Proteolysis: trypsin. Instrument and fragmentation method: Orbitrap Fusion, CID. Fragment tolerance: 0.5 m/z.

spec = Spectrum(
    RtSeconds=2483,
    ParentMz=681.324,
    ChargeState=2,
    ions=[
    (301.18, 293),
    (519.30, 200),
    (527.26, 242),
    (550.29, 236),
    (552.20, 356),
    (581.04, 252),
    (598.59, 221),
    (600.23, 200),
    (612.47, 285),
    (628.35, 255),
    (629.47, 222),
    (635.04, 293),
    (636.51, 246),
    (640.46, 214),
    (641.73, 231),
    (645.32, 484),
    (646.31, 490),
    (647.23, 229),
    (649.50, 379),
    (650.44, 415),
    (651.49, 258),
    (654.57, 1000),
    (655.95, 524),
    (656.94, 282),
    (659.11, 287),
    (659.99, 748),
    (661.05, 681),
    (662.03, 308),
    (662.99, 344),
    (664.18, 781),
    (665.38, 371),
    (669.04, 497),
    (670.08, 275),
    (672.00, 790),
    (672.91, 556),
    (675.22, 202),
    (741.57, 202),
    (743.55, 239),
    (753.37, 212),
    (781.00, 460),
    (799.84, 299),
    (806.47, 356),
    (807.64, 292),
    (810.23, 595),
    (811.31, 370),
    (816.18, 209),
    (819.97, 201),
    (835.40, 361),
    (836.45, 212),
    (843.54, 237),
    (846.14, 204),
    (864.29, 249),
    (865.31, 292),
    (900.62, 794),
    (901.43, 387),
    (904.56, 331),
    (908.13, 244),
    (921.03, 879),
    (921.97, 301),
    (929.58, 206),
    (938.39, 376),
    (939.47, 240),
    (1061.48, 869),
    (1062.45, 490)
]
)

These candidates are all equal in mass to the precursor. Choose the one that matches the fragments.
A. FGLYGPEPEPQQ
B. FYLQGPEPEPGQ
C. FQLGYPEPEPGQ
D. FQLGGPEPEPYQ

It's B: FYLQGPEPEPGQ. The matched b and y ions number 2 for A, 9 for B, 6 for C and 1 for D.

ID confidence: very strong
Peaks accounted for: b9 (1061.48), parent-H2O^2 (672.00), y8 (810.23), b9 M+1 (1062.45), y9 (938.39), y8 M+1 (811.31), b7 (835.40), b4 (552.20), y3 (301.18), y5 (527.26), y9 M+1 (939.47), y7 (753.37), b7 M+1 (836.45)